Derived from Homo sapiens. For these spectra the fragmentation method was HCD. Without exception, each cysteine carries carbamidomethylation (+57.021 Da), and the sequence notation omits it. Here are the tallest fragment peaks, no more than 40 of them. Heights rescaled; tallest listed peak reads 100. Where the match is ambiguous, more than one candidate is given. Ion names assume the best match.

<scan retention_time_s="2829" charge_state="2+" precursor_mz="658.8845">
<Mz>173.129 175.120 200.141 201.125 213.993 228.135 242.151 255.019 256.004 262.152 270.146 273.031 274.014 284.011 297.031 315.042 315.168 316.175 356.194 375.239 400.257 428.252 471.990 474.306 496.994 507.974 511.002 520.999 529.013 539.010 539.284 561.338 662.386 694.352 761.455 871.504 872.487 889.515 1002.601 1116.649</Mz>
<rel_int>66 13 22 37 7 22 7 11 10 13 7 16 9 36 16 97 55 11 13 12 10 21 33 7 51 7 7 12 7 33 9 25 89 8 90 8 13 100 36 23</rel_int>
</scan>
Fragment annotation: {"173.129": "a2", "175.120": "y1", "200.141": "internal-LN-CO", "201.125": "b2", "228.135": "internal-LN", "242.151": "internal-LQ", "262.152": "y2", "315.168": "b3", "356.194": "internal-NLQ", "375.239": "y3", "400.257": "a4", "428.252": "b4", "474.306": "y4", "539.284": "b5-NH3", "561.338": "y5", "662.386": "y6", "761.455": "y7", "871.504": "y8-H2O", "872.487": "y8-NH3", "889.515": "y8", "1002.601": "y9", "1116.649": "y10"}
Likeliest peptide: SLNLQVTSVLSR (99%)
Modifications: none | Formula: C56H101N17O19 | Mass error: +6.4 ppm | Intensity explained: 65% | Bond coverage: 10 of 11 | Taxon: Homo sapiens